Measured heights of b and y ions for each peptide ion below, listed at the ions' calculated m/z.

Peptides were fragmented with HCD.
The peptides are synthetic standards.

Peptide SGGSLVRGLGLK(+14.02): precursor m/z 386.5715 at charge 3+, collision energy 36
[145.0608] 53 [b2], [161.1284] 100 [y1], [202.0822] 20 [b3], [274.2125] 16 [y2], [329.2239] 7 [y6^2+], [331.2340] 21 [y3], [378.7581] 30 [y7^2+], [414.2403] 2 [b9^2+], [435.3002] 24 [y8^2+], [444.3181] 8 [y4]
[478.8162] 24 [y9^2+], [501.3395] 33 [y5], [507.3269] 58 [y10^2+], [535.8376] 82 [y11^2+], [657.4406] 8 [y6], [756.5090] 11 [y7], [869.5931] 6 [y8]

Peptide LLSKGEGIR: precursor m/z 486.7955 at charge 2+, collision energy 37
[175.1190] 16 [y1], [227.1754] 14 [b2], [288.2030] 1 [y2], [314.2074] 1 [b3], [330.1954] 14 [y6^2+], [345.2245] 19 [y3], [373.7114] 21 [y7^2+], [430.2534] 11 [y8^2+], [474.2671] 6 [y4], [531.2885] 78 [y5]
[659.3835] 23 [y6], [746.4155] 100 [y7], [859.4996] 12 [y8]

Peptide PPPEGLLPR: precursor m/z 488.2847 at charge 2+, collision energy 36
[175.1190] 3 [y1], [195.1128] 7 [b2], [272.1717] 9 [y2], [385.2558] 5 [y3], [391.2320] 44 [y7^2+], [439.7584] 68 [y8^2+], [498.3398] 2 [y4], [555.3613] 41 [y5], [684.4039] 31 [y6], [781.4567] 100 [y7]
[878.5094] 23 [y8]

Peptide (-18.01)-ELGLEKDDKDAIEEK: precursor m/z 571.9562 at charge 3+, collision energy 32
[147.1128] 43 [y1], [225.1234] 25 [b2], [259.6447] 2 [y4^2+], [276.1554] 67 [y2], [282.1448] 4 [b3], [295.1632] 1 [y5^2+], [352.6767] 1 [y6^2+], [395.2289] 28 [b4], [405.1980] 33 [y3], [416.7242] 28 [y7^2+]
[474.2376] 100 [y8^2+], [505.7613] 2 [b9^2+], [518.2820] 33 [y4], [524.2715] 10 [b5], [531.7511] 9 [y9^2+], [563.2748] 43 [b10^2+], [589.3192] 57 [y5], [595.7986] 39 [y10^2+], [598.7933] 20 [b11^2+], [655.3353] 7 [b12^2+]
[660.3199] 52 [y11^2+], [704.3461] 93 [y6], [716.8619] 6 [y12^2+], [719.8566] 9 [b13^2+], [745.3727] 41 [y13^2+], [767.3934] 73 [b7], [784.3779] 7 [b14^2+], [832.4411] 5 [y7], [882.4203] 28 [b8], [947.4680] 6 [y8]
[1010.5153] 5 [b9], [1062.4950] 10 [y9], [1125.5422] 3 [b10], [1190.5900] 2 [y10], [1196.5793] 2 [b11]

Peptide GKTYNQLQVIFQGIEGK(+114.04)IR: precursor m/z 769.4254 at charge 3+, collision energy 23
[175.1190] 10 [y1], [186.1237] 12 [b2], [288.2030] 9 [y2], [403.2138] 2 [b7^2+], [415.2481] 6 [y6^2+], [443.7589] 11 [y7^2+], [450.2347] 2 [b4], [467.2431] 11 [b8^2+], [507.7882] 19 [y8^2+], [516.7773] 31 [b9^2+]
[530.3409] 5 [y3], [573.3193] 29 [b10^2+], [581.3224] 38 [y9^2+], [587.3624] 50 [y4], [637.8644] 16 [y10^2+], [646.8535] 21 [b11^2+], [687.3986] 8 [y11^2+], [692.3362] 4 [b6], [710.8828] 27 [b12^2+], [716.4050] 77 [y5]
[739.3936] 36 [b13^2+], [751.4279] 7 [y12^2+], [795.9355] 19 [b14^2+], [805.4203] 8 [b7], [807.9699] 3 [y13^2+], [829.4890] 25 [y6], [860.4568] 25 [b15^2+], [886.5105] 100 [y7], [929.0207] 3 [y15^2+], [933.4789] 18 [b8]
[1010.0366] 11 [b17^2+], [1010.5524] 13 [y16^2+], [1014.5691] 37 [y8], [1032.5472] 43 [b9], [1061.0762] 10 [y17^2+], [1066.5786] 15 [b18^2+], [1145.6313] 40 [b10], [1161.6375] 38 [y9], [1274.7216] 8 [y10], [1292.6997] 15 [b11]
[1420.7583] 6 [b12], [1477.7798] 4 [b13]

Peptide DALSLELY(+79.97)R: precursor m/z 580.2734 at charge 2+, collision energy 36
[175.1190] 20 [y1], [187.0713] 44 [b2], [300.1554] 12 [b3], [387.1874] 6 [b4], [418.1486] 12 [y2], [531.2327] 31 [y3], [660.2753] 24 [y4], [773.3593] 50 [y5], [860.3914] 100 [y6], [973.4754] 10 [y7]